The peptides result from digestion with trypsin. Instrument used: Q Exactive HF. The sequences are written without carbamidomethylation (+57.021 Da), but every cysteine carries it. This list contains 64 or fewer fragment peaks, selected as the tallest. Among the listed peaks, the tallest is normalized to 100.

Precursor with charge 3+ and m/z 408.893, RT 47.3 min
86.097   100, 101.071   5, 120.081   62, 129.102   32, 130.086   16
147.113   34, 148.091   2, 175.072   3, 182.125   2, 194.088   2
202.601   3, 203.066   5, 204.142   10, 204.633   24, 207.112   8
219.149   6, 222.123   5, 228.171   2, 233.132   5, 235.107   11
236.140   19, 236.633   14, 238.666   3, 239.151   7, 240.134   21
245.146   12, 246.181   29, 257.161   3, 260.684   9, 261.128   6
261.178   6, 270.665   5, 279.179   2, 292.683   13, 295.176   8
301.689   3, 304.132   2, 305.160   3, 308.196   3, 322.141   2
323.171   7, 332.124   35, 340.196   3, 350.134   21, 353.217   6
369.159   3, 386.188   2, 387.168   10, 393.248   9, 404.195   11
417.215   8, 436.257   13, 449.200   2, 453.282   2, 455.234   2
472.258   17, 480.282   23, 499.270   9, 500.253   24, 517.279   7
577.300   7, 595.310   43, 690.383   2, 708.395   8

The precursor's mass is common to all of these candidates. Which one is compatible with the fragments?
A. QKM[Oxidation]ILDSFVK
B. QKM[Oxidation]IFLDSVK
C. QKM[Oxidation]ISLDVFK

It is A, QKM[Oxidation]ILDSFVK. Matched b and y ions stand at 10 for A, 7 for B and 7 for C.

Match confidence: almost certain
Annotation:
  86.097 imm L/I
  120.081 b2-H2O^2
  595.310 y5
  332.124 internal-DSF-H2O
  147.113 y1
  129.102 y1-H2O
  246.181 y2
  500.253 b4-NH3
  480.282 y4
  350.134 internal-DSF
  240.134 b2-NH3
  130.086 y1-NH3
  235.107 internal-SF
  404.195 b3
  387.168 b3-NH3
  499.270 b4-H2O
  393.248 y3
  708.395 y6
  207.112 internal-SF-CO
  239.151 b2-H2O
  577.300 y5-H2O
  517.279 b4
  261.128 internal-M[Oxidation]I
  101.071 a1
  203.066 internal-DS
  233.132 internal-M[Oxidation]I-CO
  340.196 b3-CH4SO
  257.161 b2
  175.072 internal-DS-CO
  202.601 b3^2
  386.188 b3-H2O
  690.383 y6-H2O
  453.282 b4-CH4SO
  449.200 internal-DSFV
  194.088 b3-NH3^2
  228.171 y2-H2O